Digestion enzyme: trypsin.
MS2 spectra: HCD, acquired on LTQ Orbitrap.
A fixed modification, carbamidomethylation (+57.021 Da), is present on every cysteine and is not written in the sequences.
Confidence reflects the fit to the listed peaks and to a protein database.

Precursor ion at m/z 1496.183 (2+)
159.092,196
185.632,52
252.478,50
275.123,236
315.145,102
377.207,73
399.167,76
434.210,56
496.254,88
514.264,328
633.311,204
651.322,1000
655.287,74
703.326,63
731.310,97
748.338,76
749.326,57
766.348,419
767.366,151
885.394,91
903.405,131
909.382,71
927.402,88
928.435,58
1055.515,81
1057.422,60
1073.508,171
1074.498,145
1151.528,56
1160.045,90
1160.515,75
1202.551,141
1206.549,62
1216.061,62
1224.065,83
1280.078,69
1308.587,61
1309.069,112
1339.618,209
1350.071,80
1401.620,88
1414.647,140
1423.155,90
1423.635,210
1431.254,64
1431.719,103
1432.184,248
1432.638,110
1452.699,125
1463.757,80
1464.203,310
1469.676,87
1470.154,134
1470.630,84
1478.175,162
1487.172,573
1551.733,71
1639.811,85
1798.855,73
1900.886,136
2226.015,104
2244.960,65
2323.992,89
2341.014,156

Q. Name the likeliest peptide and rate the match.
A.
- ETWQQGNTFTCSVLHEGLHN[+0.9840]HHTEK, probability 0.99

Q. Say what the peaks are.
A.
159.092,W immonium
315.145,int WQ
377.207,y(3)
399.167,b(3)-H2O
496.254,y(4)-H2O
514.264,y(4)
633.311,y(5)-H2O
651.322,y(5)
655.287,b(5)-H2O
748.338,y(6)-H2O
749.326,y(6)-NH3
766.348,y(6)
885.394,y(7)-H2O
903.405,y(7)
927.402,b(8)-H2O
1055.515,y(9)-H2O
1073.508,y(9)
1074.498,y(18)++
1151.528,y(20)-NH3++
1160.045,y(20)++
1202.551,y(10)
1224.065,y(21)++
1339.618,y(11)
1350.071,b(23)-NH3++
1423.155,y(24)-NH3++
1452.699,y(12)
1487.172,precursor-H2O++
1798.855,y(15)
2226.015,b(19)
2323.992,b(20)-NH3
2341.014,b(20)

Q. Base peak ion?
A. That peak, m/z 651.322, is y(5): the last 5 residues (HHTEK), charge 1+.